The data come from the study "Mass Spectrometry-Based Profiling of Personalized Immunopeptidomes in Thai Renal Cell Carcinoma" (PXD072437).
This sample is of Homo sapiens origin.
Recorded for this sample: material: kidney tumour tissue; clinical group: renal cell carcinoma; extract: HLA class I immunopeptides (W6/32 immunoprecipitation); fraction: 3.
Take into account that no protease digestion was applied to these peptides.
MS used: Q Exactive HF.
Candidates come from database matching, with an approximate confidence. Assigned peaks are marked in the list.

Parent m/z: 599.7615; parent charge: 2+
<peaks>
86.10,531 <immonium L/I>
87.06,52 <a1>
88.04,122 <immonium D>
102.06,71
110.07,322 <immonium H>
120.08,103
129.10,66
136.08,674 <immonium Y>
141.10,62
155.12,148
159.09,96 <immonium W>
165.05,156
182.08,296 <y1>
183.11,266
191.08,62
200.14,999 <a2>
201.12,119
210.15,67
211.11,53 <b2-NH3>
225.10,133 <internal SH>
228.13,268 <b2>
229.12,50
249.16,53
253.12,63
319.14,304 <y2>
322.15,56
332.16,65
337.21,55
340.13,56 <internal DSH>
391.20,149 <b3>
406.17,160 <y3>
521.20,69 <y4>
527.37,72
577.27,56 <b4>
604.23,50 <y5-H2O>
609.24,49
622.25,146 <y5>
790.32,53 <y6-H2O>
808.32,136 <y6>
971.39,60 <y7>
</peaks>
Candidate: NLYWTDSHY 99%
Modifications: none
Chemical formula: C56H71N13O17
Calculated monoisotopic mass: 1197.5091 Da
Backbone bonds with an ion: 7 of 8
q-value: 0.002
Neutral mass: 1197.508 Da